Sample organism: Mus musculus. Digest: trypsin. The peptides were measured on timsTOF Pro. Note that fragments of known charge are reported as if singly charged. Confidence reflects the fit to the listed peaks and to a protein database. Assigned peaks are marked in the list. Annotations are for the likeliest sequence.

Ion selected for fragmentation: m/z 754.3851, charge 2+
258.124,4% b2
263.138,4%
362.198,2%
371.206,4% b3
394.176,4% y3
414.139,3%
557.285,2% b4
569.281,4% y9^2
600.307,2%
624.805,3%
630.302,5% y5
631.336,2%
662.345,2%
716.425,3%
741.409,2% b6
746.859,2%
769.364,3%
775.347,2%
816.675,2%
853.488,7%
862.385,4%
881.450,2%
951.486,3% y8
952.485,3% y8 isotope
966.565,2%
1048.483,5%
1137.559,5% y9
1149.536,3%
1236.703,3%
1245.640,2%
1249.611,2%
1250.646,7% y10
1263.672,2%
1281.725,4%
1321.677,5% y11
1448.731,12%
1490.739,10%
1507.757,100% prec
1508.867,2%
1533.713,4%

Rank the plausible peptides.
WALWAIHHVC[+57.0215]SK
Posterior probability: 99%
Alternative assignments: n/a

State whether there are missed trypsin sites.
No site was missed.

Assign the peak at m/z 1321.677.
m/z 1321.677 is assigned as y11, that is, the last 11 residues (ALWAIHHVCSK), charge 1+.

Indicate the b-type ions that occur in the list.
b2, b3, b4 and b6.

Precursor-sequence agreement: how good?
Since the calculated m/z is 754.3850, the error works out to +0.1 ppm.